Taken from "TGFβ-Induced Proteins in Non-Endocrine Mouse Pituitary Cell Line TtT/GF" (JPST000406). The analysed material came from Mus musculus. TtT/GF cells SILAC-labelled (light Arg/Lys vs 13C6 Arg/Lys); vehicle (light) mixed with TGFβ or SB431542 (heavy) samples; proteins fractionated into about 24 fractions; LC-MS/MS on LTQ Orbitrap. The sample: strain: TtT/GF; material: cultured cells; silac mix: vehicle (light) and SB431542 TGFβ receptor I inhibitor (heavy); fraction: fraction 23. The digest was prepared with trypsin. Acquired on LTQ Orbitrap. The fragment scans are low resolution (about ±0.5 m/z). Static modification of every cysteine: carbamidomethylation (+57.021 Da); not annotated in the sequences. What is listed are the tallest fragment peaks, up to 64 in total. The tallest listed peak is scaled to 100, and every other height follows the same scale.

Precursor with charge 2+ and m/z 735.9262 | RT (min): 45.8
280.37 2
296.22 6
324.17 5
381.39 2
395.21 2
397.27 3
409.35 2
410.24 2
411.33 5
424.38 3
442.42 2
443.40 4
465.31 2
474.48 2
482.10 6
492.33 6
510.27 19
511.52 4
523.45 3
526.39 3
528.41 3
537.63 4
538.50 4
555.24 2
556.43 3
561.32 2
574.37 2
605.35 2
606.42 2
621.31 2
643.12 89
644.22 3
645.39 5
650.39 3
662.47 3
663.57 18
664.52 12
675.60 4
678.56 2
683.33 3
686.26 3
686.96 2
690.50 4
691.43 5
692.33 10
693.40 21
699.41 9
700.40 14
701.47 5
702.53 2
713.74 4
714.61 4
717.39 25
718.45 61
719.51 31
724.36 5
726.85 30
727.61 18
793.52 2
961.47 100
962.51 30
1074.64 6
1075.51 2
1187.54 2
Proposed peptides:
  VSPLLPATHVTMAK(+6.02) [99%]
Mass error: +0.5 ppm | Bond coverage: 7 of 13 | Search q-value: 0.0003 | Neutral mass: 1469.838 Da
What each peak is:
961.47 → y9
643.12 → y12^2
726.85 → prec-18^2
962.51 → y9 13C
510.27 → b5
692.33 → y6
1074.64 → y10
492.33 → b5-18
650.39 → a7
555.24 → y5
1187.54 → y11
678.56 → b7
1075.51 → y10 13C